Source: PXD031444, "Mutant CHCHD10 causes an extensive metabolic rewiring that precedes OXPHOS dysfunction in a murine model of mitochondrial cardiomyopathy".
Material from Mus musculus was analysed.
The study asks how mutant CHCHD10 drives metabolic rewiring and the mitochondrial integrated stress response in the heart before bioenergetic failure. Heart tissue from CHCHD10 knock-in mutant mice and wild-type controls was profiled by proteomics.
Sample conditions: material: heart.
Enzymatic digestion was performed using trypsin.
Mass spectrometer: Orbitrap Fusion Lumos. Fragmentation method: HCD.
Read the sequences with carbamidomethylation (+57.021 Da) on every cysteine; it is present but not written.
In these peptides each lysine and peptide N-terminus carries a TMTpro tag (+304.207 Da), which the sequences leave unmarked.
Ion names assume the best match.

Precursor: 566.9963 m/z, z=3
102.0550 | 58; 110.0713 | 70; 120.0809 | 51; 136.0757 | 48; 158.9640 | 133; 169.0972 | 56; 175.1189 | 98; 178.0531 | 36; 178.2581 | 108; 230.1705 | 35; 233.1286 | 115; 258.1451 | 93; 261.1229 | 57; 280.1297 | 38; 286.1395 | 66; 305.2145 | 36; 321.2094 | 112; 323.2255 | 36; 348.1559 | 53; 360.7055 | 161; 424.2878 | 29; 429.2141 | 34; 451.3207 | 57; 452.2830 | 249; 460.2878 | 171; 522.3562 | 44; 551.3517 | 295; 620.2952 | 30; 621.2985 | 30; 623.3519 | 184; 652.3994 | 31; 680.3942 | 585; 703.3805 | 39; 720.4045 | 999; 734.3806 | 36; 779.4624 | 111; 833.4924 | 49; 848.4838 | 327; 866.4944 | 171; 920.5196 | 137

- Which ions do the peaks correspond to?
  720.4045 y_6+ | 680.3942 b_3+ | 848.4838 b_5-H2O+ | 551.3517 b_2+ | 452.2830 b_1+ | 623.3519 y_5+ | 866.4944 b_5+ | 460.2878 y_4+ | 360.7055 y_6++ | 920.5196 y_8+ | 233.1286 internal PY-CO | 779.4624 b_4+ | 175.1189 y_1+ | 102.0550 E immonium | 261.1229 internal PY | 348.1559 internal PYS | 120.0809 F immonium | 833.4924 y_7+ | 136.0757 Y immonium | 703.3805 y_6-NH3+ | 305.2145 cleaved tag | 652.3994 a_3+ | 424.2878 a_1+

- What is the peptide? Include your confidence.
  FVEVSLPYSVVR (confidence 99%)